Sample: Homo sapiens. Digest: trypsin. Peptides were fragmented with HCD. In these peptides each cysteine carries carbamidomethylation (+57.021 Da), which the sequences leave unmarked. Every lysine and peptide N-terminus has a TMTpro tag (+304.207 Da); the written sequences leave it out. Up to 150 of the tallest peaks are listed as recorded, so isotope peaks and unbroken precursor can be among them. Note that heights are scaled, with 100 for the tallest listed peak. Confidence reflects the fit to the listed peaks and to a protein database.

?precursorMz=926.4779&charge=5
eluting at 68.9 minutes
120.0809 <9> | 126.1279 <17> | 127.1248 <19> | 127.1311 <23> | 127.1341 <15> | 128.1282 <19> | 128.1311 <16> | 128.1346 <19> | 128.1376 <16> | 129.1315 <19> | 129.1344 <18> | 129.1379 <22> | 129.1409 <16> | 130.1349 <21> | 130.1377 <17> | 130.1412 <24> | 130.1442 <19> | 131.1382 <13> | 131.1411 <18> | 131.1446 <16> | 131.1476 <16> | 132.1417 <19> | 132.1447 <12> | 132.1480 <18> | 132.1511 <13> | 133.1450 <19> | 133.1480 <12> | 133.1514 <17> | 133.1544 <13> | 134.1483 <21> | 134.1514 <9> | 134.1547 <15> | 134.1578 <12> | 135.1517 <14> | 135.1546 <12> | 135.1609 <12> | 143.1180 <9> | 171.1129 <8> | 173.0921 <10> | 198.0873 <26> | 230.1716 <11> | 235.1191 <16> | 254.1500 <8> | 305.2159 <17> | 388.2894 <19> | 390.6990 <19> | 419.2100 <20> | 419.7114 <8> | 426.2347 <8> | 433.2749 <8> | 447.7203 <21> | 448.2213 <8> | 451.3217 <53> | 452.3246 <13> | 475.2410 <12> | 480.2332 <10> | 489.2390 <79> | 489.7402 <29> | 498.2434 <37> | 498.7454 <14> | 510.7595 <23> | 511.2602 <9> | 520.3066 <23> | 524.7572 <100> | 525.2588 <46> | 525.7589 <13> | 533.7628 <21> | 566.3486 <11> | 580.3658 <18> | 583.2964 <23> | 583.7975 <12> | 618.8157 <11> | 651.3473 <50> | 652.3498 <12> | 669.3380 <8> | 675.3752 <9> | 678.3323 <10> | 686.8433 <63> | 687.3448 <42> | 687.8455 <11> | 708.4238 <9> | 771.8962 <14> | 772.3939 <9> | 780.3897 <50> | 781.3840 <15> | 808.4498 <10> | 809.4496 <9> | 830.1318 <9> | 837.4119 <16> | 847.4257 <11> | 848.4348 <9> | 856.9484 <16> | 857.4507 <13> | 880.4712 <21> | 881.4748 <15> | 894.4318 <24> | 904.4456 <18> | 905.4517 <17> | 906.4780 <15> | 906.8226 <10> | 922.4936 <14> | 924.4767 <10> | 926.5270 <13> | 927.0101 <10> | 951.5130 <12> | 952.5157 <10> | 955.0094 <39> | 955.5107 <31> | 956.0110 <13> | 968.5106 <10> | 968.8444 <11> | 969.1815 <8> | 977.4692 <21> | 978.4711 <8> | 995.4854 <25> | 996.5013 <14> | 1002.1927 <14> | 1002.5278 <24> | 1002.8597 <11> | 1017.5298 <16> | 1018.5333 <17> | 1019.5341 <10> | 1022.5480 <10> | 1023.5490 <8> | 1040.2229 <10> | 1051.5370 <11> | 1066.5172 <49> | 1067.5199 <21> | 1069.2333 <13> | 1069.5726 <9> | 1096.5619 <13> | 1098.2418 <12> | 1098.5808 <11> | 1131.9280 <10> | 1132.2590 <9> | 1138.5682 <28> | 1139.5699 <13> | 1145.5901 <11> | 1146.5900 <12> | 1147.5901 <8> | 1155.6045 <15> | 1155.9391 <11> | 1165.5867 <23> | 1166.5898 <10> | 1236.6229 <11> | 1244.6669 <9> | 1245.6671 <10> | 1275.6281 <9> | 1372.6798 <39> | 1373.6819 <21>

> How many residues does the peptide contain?
Its length is 37 residues.

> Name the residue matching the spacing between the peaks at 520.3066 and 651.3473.
Delta = 131.0407; match: methionine (M) (residue mass 131.0405).

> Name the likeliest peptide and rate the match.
{"TGGMEGGTAVATSSLTADNDFKPVGIGLPHSENNQDK": 0.99}

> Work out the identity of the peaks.
120.08 imm. F, 126.13 reporter, 127.12 reporter, 127.13 reporter, 127.13 reporter, 128.13 reporter, 128.13 reporter, 128.13 reporter, 128.14 reporter, 129.13 reporter, 129.13 reporter, 129.14 reporter, 129.14 reporter, 130.13 reporter, 130.14 reporter, 130.14 reporter, 130.14 reporter, 131.14 reporter, 131.14 reporter, 131.14 reporter, 131.15 reporter, 132.14 reporter, 132.14 reporter, 132.15 reporter, 132.15 reporter, 133.15 reporter, 133.15 reporter, 133.15 reporter, 133.15 reporter, 134.15 reporter, 134.15 reporter, 134.15 reporter, 134.16 reporter, 135.15 reporter, 135.15 reporter, 135.16 reporter, 143.12 int AV-CO, 171.11 int AV, 173.09 int TA, 235.12 int PH, 254.15 int PVG, 305.22 intact tag, 451.32 y1, 452.32 y1 iso1, 520.31 b3, 566.35 y2, 651.35 b4, 652.35 b4 iso1, 678.33 y9-NH3++, 686.84 y9++, 687.34 y9++ iso1, 687.85 y9++ iso2, 771.90 y11++, 772.39 y11++ iso1, 780.39 b5, 808.45 y4, 809.45 int NDFK, 830.13 y17+++, 837.41 b6, 856.95 y13++, 857.45 y13++ iso1, 894.43 b7, 906.48 y14++, 922.49 y5, 955.01 y15++, 955.51 y15++ iso1, 956.01 y15++ iso2, 968.51 y21+++, 968.84 y21+++ iso1, 969.18 y21+++ iso2, 977.47 b8-H2O, 978.47 b8-H2O iso1, 995.49 b8, 1002.19 y22+++, 1002.53 y22+++ iso1, 1002.86 y22+++ iso2, 1051.54 y6, 1066.52 b9, 1067.52 b9 iso1, 1138.57 y7, 1139.57 y7 iso1, 1165.59 b10, 1166.59 b10 iso1, 1236.62 b11, 1245.67 y30+++, 1275.63 y8, 1372.68 y9, 1373.68 y9 iso1

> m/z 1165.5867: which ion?
At m/z 1165.5867: b10, corresponding to the first 10 residues (TGGMEGGTAV), charge 1+.

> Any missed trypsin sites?
None were missed.

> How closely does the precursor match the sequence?
Error -2.5 ppm vs. calculated m/z 926.4802.

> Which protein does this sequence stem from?
YLP motif-containing protein 1 (YLPM1, P49750), residues 962 to 998.